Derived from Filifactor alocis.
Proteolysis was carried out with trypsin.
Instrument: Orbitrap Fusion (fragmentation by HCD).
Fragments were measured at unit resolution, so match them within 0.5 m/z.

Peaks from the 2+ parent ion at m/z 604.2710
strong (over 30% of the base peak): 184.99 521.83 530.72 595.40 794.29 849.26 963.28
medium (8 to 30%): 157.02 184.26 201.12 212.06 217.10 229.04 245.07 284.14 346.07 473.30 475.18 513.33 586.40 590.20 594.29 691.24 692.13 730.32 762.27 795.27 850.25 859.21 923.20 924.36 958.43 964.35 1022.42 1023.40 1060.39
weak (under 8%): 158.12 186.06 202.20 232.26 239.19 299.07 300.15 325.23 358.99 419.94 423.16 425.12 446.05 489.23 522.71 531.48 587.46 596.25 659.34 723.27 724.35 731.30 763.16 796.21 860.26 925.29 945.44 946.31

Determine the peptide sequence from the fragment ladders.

With m/z 604.2710 and charge 2+, the precursor has a neutral mass of 1206.527 Da.

y ions in order from the C-terminus, measured from water plus a proton (19.018):
y(n) 475.18: +456.16 = a gap, left open
y(n) 590.20: +115.02 = D
y(n) 691.24: +101.04 = T
y(n) 762.27: +71.03 = A
y(n) 849.26: +86.99 = S
y(n) 963.28: +114.02 = N
y(n) 1060.39: +97.11 = P
Between the last y ion and the whole peptide (MH+): 147.14 = F

b series (read from the N-terminus; start 1.007, a proton):
b2 245.07: +244.06 = tentatively D + E, or F + P, or L/I + M, or M(+15.99) + P, order unknown
b3 358.99: +113.92 = N
b4 446.05: +87.06 = S

Sequence with mass gaps: FPNSATD<456.16>.

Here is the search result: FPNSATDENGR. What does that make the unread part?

- ENGR: calculated 456.208, observed 456.16
Peptide mass: 1206.527 Da (calculated).

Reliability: confident
Assigned peaks: 475.18 is y4, 590.20 is y5, 691.24 is y6, 762.27 is y7, 849.26 is y8, 425.12 is y8++, 963.28 is y9, 1060.39 is y10, 530.72 is y10++, 245.07 is b2, 358.99 is b3, 446.05 is b4, 157.02 is y1-H2O, 945.44 is y9-H2O, 946.31 is y9-NH3, 473.30 is y9-H2O++, 521.83 is y10-H2O++, 958.43 is b9-H2O, 217.10 is a2, 489.23 is a5, 346.07 is y3 or y6++, 595.40 is precursor-H2O++, 692.13 is y6 isotope, 763.16 is y7 isotope, 850.25 is y8 isotope, 964.35 is y9 isotope